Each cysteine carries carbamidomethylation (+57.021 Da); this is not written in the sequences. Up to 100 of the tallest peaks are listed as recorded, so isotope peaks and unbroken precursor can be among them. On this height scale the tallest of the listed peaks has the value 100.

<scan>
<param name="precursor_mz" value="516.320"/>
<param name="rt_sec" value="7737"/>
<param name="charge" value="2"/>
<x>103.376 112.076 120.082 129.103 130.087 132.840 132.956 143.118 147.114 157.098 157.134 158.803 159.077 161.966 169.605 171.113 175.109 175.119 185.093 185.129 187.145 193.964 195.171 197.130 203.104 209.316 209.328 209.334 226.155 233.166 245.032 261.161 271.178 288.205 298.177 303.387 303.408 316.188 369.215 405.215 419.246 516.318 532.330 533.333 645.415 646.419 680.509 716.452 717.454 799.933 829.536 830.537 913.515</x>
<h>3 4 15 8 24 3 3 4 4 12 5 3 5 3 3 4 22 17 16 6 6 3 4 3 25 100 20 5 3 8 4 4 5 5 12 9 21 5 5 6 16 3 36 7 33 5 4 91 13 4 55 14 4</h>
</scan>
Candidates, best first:
  TTIALLMLR | near certain
Chemical formula: C46H86N12O12S
Calculated monoisotopic mass: 1030.6209 Da
Matched intensity: 56%
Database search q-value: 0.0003
Neutral mass: 1030.625 Da
Stretches of unproven order: none
Fragment matches:
175.119: y1
288.205: y2
419.246: y3
532.330: y4
645.415: y5
716.452: y6
829.536: y7
203.104: b2
316.188: b3
271.178: y2-NH3
185.093: b2-H2O
298.177: b3-H2O
369.215: b4-H2O
175.109: a2
516.318: p²⁺
157.134: internal IA-CO
185.129: internal IA
533.333: y4 M+1
646.419: y5 M+1
717.454: y6 M+1
830.537: y7 M+1

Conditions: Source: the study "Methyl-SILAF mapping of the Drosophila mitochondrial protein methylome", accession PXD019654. The sample was taken from Drosophila melanogaster. Digest: trypsin. Spectra were acquired by HCD fragmentation.